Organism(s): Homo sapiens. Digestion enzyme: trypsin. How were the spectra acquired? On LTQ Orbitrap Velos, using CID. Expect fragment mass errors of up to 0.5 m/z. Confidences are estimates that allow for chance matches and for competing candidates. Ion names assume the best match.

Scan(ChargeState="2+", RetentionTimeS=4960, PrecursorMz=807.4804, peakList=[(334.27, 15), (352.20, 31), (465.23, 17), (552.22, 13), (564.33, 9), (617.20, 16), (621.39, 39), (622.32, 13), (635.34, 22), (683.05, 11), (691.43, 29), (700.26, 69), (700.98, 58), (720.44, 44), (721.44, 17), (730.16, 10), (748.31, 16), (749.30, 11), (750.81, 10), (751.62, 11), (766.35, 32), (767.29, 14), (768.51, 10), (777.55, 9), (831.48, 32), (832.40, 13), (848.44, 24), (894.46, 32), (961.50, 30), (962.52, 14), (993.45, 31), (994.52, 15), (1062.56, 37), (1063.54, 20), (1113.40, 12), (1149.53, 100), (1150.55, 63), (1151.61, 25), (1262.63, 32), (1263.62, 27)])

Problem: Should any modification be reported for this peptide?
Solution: Yes, modified as follows: a SILAC label on K15.

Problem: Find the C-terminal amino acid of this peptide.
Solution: Lysine, written K.

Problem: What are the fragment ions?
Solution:
564.33  y5
621.39  y6 +G
720.44  y7 +V
848.44  y8 +Q
961.50  y9 +L
1062.56  y10 +T
1149.53  y11 +S
1262.63  y12 +L
700.26  y13++ +H
750.81  y14++ +T
352.20  b3 +ITH
465.23  b4 +L
552.22  b5 +S
766.35  b7 +TL
894.46  b8 +Q
993.45  b9 +V
683.05  b13++
691.43  y13-H2O++
334.27  b3-H2O
635.34  b6-H2O
748.31  b7-H2O
622.32  y6 13C
721.44  y7 13C
767.29  b7 13C
962.52  y9 13C
994.52  b9 13C
1063.54  y10 13C
1150.55  y11 13C
1263.62  y12 13C

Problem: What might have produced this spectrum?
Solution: ITHLSTLQVGSLNVK[+4.0251]
P(correct): 0.99
Competing matches: nothing close

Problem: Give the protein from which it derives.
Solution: Hydroxyacylglutathione hydrolase, mitochondrial (HAGH, Q16775), residues 137 to 151.

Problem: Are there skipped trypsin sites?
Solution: Zero missed sites.